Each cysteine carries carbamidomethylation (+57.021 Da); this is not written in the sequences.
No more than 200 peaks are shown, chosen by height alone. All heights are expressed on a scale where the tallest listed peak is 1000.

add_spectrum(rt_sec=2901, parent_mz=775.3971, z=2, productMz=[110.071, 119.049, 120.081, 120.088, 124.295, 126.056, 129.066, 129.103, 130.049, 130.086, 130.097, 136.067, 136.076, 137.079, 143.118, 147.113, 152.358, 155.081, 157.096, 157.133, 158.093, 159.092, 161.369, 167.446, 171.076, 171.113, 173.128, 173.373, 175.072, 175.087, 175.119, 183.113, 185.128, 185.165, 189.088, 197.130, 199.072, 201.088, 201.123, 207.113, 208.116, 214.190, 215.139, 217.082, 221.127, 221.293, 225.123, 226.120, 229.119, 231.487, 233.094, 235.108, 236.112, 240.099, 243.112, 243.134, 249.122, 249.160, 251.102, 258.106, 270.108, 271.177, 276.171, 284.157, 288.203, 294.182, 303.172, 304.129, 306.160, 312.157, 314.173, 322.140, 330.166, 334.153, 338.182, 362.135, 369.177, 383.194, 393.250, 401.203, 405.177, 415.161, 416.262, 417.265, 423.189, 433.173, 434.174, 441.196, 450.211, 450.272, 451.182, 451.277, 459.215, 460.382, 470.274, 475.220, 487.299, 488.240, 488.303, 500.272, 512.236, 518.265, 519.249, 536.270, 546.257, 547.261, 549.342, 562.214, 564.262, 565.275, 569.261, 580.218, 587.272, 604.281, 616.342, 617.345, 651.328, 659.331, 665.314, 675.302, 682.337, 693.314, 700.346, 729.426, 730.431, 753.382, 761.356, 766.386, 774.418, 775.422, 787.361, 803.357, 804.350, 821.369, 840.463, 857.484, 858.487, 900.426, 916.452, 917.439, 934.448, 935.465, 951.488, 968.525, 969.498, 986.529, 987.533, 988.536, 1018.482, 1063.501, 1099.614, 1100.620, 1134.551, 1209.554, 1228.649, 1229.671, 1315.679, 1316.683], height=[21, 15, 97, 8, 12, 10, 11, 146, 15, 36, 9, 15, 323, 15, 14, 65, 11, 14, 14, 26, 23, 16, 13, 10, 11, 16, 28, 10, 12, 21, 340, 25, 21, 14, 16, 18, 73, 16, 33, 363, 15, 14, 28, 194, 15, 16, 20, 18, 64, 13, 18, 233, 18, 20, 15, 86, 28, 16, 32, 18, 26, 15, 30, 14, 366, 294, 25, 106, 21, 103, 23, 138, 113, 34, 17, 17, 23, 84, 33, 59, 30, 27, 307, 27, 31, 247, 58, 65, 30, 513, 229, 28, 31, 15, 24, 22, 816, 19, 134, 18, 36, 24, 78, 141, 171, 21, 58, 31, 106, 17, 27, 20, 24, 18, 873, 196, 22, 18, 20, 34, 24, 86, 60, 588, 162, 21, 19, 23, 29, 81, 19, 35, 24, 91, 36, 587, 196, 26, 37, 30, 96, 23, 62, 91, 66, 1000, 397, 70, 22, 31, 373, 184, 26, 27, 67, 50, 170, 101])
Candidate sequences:
  AYSEIEQLQ[Deamidated]AQIR | 99%
Cleavages seen: 11 of 12; Source protein: Chondroitin sulfate glucuronyltransferase (CHPF2, Q9P2E5); Protein positions: 329-341; Protein's organism: Homo sapiens; Observed mass: 1548.780 Da; Order taken from the database: A1-Y2
Fragment assignments:
175.119 → y1
288.203 → y2
416.262 → y3
487.299 → y4
616.342 → y5
729.426 → y6
857.484 → y7
986.529 → y8
1099.614 → y9
1228.649 → y10
1315.679 → y11
235.108 → b2
322.140 → b3
451.182 → b4
564.262 → b5
693.314 → b6
821.369 → b7
934.448 → b8
1063.501 → b9
158.093 → y1-NH3
271.177 → y2-NH3
470.274 → y4-NH3
840.463 → y7-NH3
968.525 → y8-H2O
969.498 → y8-NH3
304.129 → b3-H2O
433.173 → b4-H2O
546.257 → b5-H2O
675.302 → b6-H2O
803.357 → b7-H2O
804.350 → b7-NH3
207.113 → a2
423.189 → a4
536.270 → a5
665.314 → a6
766.386 → precursor-H2O²⁺
189.088 → int. SE-CO
199.072 → int. SE-H2O
201.088 → int. Q[Deamidated]A
215.139 → int. EI-CO
217.082 → int. SE
225.123 → int. EI-H2O
233.094 → int. YS-H2O
243.134 → int. EI
251.102 → int. YS
312.157 → int. SEI-H2O
314.173 → int. LQ[Deamidated]A
330.166 → int. SEI
136.076 → immonium Y
137.079 → immonium Y iso1
208.116 → a2 iso1
236.112 → b2 iso1
417.265 → y3 iso1
434.174 → b4-H2O iso1
488.303 → y4 iso1
547.261 → b5-H2O iso1
617.345 → y5 iso1
730.431 → y6 iso1
858.487 → y7 iso1
987.533 → y8 iso1
988.536 → y8 iso2
1100.620 → y9 iso1
1316.683 → y11 iso1

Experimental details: Organism(s): Homo sapiens. The proteins had been digested by trypsin. Fragmentation method: HCD.